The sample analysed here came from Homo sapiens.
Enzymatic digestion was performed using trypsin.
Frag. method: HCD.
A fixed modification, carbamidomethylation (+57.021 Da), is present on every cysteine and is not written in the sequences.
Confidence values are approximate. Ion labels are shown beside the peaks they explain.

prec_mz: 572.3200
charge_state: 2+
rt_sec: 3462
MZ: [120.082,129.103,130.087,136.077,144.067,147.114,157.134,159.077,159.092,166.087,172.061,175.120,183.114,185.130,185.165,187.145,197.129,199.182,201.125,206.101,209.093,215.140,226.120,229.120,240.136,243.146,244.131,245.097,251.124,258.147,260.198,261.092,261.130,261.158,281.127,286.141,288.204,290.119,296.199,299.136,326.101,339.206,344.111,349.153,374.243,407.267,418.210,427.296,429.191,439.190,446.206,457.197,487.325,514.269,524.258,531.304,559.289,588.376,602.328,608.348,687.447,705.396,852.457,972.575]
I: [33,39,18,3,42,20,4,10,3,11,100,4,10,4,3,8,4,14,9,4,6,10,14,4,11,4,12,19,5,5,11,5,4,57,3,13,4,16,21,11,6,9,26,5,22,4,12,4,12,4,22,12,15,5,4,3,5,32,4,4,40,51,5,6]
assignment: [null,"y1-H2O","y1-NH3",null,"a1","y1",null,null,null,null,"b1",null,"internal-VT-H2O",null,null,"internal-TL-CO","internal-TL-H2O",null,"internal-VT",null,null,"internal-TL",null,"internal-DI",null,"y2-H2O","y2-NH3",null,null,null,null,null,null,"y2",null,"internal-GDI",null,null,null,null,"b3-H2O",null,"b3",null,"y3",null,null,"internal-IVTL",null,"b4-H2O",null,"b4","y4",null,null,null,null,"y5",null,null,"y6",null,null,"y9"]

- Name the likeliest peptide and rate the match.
  [+42.0106]-EGDIVTLINK
Conf.: 99%
Likely interfering peptide: TGMFPSNFIK (2+, m/z 571.29): 159.077 = b2, 260.198 = y2, 290.119 = b3, 407.267 = y3, 608.348 = y5, 705.396 = y6